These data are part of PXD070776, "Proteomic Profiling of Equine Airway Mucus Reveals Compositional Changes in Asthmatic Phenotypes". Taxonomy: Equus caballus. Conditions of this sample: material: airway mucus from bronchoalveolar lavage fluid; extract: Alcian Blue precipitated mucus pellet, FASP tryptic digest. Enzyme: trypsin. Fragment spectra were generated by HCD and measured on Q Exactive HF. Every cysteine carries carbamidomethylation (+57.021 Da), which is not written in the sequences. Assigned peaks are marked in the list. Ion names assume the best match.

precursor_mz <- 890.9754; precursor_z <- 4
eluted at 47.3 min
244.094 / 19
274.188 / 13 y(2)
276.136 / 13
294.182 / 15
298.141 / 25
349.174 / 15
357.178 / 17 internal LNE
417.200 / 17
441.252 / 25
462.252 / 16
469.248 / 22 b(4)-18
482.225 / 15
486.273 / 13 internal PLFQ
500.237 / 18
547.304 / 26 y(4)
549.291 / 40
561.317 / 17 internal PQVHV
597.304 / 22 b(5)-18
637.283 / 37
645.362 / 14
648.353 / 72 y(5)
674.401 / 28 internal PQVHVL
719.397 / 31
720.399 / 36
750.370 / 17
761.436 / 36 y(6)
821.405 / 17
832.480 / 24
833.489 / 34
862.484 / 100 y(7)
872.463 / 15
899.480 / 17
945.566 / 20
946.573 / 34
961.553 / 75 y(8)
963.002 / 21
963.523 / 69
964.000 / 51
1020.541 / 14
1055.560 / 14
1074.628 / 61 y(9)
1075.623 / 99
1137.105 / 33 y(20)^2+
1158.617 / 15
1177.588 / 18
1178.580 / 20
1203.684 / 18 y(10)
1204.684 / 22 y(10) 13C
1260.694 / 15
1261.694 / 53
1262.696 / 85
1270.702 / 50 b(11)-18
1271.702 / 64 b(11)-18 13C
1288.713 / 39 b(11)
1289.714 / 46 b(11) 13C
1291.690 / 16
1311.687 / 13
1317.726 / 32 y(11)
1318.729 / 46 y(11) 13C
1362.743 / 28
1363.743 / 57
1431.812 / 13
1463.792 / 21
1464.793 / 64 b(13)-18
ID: EPLFQPQVHVLPPPSEELALNELVTLTCLVR and a sodium ion in place of a proton (+21.982 Da), position not fixed by the fragments
Estimated probability: 40%